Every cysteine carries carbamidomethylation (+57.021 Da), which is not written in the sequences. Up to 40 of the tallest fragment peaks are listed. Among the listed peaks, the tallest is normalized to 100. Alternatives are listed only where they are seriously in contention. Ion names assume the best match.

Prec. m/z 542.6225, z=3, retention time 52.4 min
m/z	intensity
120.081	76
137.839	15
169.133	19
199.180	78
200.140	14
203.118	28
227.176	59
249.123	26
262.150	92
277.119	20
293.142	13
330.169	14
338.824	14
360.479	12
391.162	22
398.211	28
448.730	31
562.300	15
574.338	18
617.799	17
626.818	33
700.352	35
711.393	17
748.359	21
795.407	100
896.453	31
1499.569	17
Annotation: 795.407 is y6; 398.211 is y6²⁺; 896.453 is y7; 448.730 is y7²⁺; 700.352 is y11²⁺; 227.176 is b2; 199.180 is a2; 330.169 is internal VET; 120.081 is Imm-F
First choice: IIQFVETYAEERK 0.90
Modified residues: none; Formula: C74H116N18O23; Monoisotopic mass: 1624.8461 Da; Intensity explained: 52%; Bonds covered: 3 of 12; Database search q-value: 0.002; Order taken from the database: Q3-E6, Y8-K13

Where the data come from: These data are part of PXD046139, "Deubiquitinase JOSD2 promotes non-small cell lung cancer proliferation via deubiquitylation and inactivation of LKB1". The specimen is from Homo sapiens. The sample: material: cell lysate affinity pull-down. The digesting enzyme was trypsin. Acquisition: HCD on Q Exactive Plus.